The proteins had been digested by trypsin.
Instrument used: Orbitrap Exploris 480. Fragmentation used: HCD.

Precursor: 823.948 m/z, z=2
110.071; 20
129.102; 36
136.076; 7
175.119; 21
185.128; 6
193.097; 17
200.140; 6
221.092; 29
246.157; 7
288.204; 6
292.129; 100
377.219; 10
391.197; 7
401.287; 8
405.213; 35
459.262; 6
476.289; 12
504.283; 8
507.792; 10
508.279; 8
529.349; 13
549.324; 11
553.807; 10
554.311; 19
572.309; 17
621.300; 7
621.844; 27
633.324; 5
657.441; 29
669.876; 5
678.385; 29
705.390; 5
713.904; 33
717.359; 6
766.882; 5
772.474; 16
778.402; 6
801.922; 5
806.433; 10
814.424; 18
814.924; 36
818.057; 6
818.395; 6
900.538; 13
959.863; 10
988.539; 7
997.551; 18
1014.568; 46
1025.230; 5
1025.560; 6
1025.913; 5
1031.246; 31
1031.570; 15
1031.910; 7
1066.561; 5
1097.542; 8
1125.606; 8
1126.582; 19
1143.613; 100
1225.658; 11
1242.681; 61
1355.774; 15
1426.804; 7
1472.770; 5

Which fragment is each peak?
175.12 y1
288.20 y2
401.29 y3
529.35 y4
657.44 y5
772.47 y6
1014.57 y8
507.79 y8^2
1143.61 y9
572.31 y9^2
1242.68 y10
621.84 y10^2
1355.77 y11
678.39 y11^2
1426.80 y12
713.90 y12^2
221.09 b2
292.13 b3
405.21 b4
504.28 b5
633.32 b6
1472.77 b13
997.55 y8-NH3
1125.61 y9-H2O
1126.58 y9-NH3
1225.66 y10-NH3
669.88 y11-NH3^2
705.39 y12-NH3^2
193.10 a2
377.22 a4
476.29 a5
185.13 internal AL
136.08 imm Y

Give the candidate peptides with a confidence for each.
GYALVENQDKQLIR
Match confidence: 0.99